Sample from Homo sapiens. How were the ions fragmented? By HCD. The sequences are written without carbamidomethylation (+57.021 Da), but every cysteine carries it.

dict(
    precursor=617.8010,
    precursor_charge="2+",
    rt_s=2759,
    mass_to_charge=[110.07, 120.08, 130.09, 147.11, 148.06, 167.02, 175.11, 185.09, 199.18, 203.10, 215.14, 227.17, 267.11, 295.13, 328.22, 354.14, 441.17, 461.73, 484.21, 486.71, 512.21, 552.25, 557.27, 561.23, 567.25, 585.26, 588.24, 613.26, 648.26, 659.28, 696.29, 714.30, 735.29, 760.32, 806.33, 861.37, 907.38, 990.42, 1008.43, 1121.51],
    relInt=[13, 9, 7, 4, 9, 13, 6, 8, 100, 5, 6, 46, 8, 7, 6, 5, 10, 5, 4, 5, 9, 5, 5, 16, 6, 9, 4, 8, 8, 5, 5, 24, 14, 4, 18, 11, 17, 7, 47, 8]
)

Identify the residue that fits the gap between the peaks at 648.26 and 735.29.
They sit 87.03 apart, and that matches serine (S) (residue mass 87.03).

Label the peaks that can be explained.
{"148.06": "y1 +E", "295.13": "y2 +F", "561.23": "y4 +HE", "648.26": "y5 +S", "735.29": "y6 +S", "806.33": "y7 +A", "907.38": "y8 +T", "1008.43": "y9 +T", "1121.51": "y10 +L", "227.17": "b2 +IL", "328.22": "b3 +T", "990.42": "y9-H2O", "552.25": "y10-H2O^2", "461.73": "b9-H2O^2", "199.18": "a2", "175.11": "internal-TT-CO", "185.09": "internal-TT-H2O", "203.10": "internal-TT", "215.14": "internal-LT", "267.11": "internal-HE", "354.14": "internal-SHE", "441.17": "internal-SSHE", "110.07": "imm H", "120.08": "imm F"}

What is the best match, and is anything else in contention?
#1 ILTTASSHEFE, probability 99%

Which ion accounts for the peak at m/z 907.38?
The signal at m/z 907.38 corresponds to y8, namely the last 8 residues (TASSHEFE), charge 1+.

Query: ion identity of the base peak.
The m/z 199.18 peak is a2, meaning the first 2 residues (IL), charge 1+, minus CO.

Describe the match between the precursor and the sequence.
Against the calculated m/z of 617.8011, the error is -0.2 ppm.

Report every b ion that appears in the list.
b2 and b3.